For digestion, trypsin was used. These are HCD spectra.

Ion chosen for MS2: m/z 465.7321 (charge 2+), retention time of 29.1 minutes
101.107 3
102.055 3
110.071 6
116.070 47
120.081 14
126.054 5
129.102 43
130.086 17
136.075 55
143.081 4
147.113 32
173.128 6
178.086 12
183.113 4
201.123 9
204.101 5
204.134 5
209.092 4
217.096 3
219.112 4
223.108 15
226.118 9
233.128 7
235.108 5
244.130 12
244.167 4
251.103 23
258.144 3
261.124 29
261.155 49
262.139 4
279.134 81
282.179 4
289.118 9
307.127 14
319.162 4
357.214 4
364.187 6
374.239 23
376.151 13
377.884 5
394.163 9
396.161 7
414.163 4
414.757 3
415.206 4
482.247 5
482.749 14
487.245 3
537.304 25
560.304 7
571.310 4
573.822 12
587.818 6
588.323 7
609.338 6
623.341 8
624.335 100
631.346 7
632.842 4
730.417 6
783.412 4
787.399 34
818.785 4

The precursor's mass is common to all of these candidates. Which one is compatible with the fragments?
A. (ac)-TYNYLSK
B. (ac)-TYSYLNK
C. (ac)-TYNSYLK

(B)

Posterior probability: 0.99
Annotation:
624.335 y5+
279.134 a2+
136.075 Y immonium
261.155 y2+
116.070 a1+
129.102 y1-H2O+
787.399 y6+
147.113 y1+
537.304 y4+
374.239 y3+
251.103 int(YS)
130.086 y1-NH3+
223.108 int(YS-CO)
307.127 b2+
376.151 b3-H2O+
244.130 y2-NH3+
394.163 b3+
289.118 b2-H2O+
364.187 int(SYL)
414.163 int(YSY)
357.214 y3-NH3+
101.107 K immonium